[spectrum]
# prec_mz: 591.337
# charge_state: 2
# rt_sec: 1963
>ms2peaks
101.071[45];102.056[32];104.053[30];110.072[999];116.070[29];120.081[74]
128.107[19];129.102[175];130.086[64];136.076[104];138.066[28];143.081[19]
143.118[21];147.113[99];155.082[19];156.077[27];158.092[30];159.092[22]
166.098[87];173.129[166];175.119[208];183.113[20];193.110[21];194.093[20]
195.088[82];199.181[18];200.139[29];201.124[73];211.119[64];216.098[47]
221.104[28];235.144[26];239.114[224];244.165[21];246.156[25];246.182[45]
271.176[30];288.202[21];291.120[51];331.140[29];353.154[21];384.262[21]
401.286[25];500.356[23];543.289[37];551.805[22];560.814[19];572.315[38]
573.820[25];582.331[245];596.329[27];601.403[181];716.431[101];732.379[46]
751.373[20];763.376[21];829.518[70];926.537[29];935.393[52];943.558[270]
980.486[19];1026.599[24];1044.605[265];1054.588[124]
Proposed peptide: HTNIDTVIIR
ID confidence: very high, 99%
Mods: none
Formula: C51H88N16O16
Protein: Isocitric dehydrogenase subunit beta (Idh3b, Q9VD58)
Residues: 144-153
Observed mass: 1180.659 Da
Order not fixed by the main ion series: none
Labelled peaks:
  110.072 Imm-H
  943.558 y8
  1044.605 y9
  582.331 precursor-H2O²⁺
  239.114 b2
  175.119 y1
  601.403 y5
  173.129 int. TV-CO
  716.431 y6
  201.124 int. TV
  829.518 y7
  211.119 a2
  216.098 int. TN
  158.092 y1-NH3
  271.176 y2-NH3
  926.537 y8-NH3
  221.104 b2-H2O
  401.286 y3
  1026.599 y9-H2O
  500.356 y4
  353.154 b3
  384.262 y3-NH3
  288.202 y2
  763.376 b7-H2O
  183.113 int. TV-H2O

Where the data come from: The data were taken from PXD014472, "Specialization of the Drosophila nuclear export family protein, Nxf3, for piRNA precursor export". This one is from Drosophila melanogaster. Experimental condition: strain: w1118; material: ovary; genotype: wild type (control); time: 3-5 days old; treatment: Nxf3 immunoprecipitation; extract: anti-Nxf3 immunoprecipitate, on-bead trypsin digest. Proteins were cut into peptides with trypsin. Instrument = Q Exactive HF; fragmentation = HCD.